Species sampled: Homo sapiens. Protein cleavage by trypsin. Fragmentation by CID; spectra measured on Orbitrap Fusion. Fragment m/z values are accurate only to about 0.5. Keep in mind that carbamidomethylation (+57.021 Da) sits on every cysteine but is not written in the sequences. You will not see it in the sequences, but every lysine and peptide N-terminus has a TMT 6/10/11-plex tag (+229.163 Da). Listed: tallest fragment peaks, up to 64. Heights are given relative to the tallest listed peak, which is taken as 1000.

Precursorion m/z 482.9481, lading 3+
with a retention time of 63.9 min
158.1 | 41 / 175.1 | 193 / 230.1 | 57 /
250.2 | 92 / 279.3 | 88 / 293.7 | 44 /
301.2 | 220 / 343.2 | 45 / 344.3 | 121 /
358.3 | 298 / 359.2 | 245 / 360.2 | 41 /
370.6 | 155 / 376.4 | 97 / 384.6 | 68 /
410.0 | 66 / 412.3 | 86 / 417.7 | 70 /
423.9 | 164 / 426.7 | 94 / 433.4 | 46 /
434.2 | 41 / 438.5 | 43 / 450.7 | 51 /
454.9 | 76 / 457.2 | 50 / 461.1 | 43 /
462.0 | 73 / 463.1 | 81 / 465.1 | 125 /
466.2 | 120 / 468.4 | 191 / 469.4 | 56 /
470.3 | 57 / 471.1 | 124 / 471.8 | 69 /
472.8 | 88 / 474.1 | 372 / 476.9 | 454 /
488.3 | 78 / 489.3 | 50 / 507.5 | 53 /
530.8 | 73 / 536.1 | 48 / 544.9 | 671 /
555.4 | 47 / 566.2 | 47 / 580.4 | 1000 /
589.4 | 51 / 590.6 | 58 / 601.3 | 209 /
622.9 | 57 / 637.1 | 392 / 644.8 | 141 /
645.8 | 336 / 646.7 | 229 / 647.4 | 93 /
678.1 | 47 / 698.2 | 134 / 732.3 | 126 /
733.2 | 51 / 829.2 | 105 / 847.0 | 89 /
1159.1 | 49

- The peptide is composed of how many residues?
  A total of 10 residues.

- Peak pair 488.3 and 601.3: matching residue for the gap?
  The spacing comes out at 113.0. That corresponds to leucine or isoleucine (L/I), residue mass 113.1.

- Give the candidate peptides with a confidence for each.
  LRSEMIEAIR (99%)

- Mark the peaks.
  158.1 y1-NH3
175.1 y1
250.2 b2²⁺
293.7 b3²⁺
301.2 y5²⁺
343.2 b1
358.3 b4²⁺ or y6-NH3²⁺
423.9 b5²⁺
470.3 y4-H2O
476.9 precursor-H2O³⁺
488.3 y4
544.9 b7²⁺
580.4 b8²⁺
601.3 y5
637.1 b9²⁺
732.3 y6
733.2 y6 iso1

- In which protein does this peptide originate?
  Pumilio homolog 3 (PUM3, Q15397), residues 343 to 352.

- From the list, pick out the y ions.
  y1, y4, y5 and y6.

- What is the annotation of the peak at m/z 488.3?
  m/z 488.3 is y4: the last 4 residues (EAIR), charge 1+.